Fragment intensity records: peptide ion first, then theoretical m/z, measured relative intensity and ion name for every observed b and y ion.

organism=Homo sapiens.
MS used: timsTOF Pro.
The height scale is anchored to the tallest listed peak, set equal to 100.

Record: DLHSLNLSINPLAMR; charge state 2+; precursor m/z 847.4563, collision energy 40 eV
306.159 <43> y2, 366.177 <54> b3, 377.197 <55> y3, 566.293 <31> b5, 587.333 <45> y5, 680.336 <55> b6
701.376 <19> y6, 793.420 <47> b7, 880.452 <100> b8, 901.492 <65> y8, 1128.619 <94> y10

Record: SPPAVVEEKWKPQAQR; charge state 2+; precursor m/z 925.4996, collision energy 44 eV
353.182 <42> b4, 452.250 <100> b5, 551.319 <85> b6, 680.361 <45> b7, 913.500 <24> y7, 1170.638 <2> y9
1299.680 <25> y10, 1398.749 <15> y11

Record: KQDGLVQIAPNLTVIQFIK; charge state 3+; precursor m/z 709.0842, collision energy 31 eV
385.214 <73> b7++, 441.756 <66> b8++, 535.324 <50> y4, 542.293 <81> b5, 582.822 <75> b11++, 586.856 <95> y10++
622.374 <77> y11++, 639.364 <67> b12++, 641.362 <60> b6, 648.408 <73> y5, 689.888 <100> b13++, 747.476 <40> y6
769.420 <48> b7, 848.524 <52> y7, 882.504 <53> b8, 953.541 <28> b9, 1172.704 <54> y10

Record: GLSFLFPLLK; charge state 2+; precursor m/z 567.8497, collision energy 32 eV
373.281 <85> y3, 470.334 <100> y4, 617.402 <73> y5, 730.486 <45> y6, 877.555 <27> y7, 964.587 <46> y8